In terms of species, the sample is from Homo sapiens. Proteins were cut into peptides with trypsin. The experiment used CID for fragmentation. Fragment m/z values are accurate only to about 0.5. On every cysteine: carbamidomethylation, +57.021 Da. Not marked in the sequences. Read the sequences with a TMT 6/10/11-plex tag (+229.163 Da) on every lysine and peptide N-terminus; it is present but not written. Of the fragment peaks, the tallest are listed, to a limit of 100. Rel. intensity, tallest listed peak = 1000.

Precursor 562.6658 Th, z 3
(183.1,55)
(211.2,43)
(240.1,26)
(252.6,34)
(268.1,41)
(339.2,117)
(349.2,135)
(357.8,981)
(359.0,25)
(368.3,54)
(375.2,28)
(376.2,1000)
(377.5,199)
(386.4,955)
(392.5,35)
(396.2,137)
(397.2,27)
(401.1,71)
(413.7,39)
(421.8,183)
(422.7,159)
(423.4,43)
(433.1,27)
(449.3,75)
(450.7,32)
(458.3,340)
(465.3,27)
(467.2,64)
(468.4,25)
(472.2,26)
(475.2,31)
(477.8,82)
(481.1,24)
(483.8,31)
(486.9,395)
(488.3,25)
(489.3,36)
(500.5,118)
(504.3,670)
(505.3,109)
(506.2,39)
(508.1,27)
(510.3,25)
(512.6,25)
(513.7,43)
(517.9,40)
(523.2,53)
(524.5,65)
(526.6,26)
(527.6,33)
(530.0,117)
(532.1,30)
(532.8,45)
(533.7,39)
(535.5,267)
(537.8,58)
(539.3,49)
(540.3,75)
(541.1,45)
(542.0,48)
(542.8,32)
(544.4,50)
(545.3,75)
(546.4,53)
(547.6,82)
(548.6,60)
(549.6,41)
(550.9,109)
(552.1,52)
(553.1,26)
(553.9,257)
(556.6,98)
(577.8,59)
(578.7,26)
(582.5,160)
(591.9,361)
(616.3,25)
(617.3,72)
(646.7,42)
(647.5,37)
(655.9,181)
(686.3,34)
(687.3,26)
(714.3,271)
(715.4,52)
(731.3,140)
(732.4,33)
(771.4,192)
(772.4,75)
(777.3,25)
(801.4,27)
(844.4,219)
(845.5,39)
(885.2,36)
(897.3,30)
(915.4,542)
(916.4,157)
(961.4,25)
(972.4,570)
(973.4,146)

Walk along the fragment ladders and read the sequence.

The 3+ precursor ion, m/z 562.6658, has neutral mass 1684.976 Da.

y ladder (C-terminus first), start = water + proton (19.018):
y1 376.2: +357.2 = K(+229.16)
y2 504.3: +128.1 = Q
y3 617.3: +113.0 = L/I
y4 714.3: +97.0 = P
y5 771.4: +57.1 = G
Last y ion to whole peptide (MH+): 914.6 = a gap, not read here

b ions read from the N-terminal end; the starting point is a proton (1.007):
b ion 545.3: +544.3 = a gap that could be E + W, after taking off the terminal +229.16
b ion 616.3: +71.0 = A
b ion 731.3: +115.0 = D
b ion 844.4: +113.1 = L/I
b ion 915.4: +71.0 = A
b ion 972.4: +57.0 = G

So far the sequence reads [544.3 Da]ADLAGPLQK, with masses in place of the unread parts. Leu and Ile weigh the same, so both are written L.

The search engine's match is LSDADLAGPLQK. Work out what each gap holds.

- [TMT6plex]-LSD: calculated 544.306, observed 544.3
Its calculated mass is 1684.977 Da, and the precursor gives 1684.976.

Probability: 99%
Peaks accounted for:
376.2 → y1
504.3 → y2
617.3 → y3
714.3 → y4
357.8 → y4^2
771.4 → y5
386.4 → y5^2
421.8 → y6^2
545.3 → b3
616.3 → b4
731.3 → b5
844.4 → b6
915.4 → b7
458.3 → b7^2
972.4 → b8
486.9 → b8^2
535.5 → b9^2
591.9 → b10^2
655.9 → b11^2
477.8 → b8-18^2
556.6 → precursor-18^3
505.3 → y2+i
715.4 → y4+i
732.4 → b5+i
772.4 → y5+i
845.5 → b6+i
916.4 → b7+i
973.4 → b8+i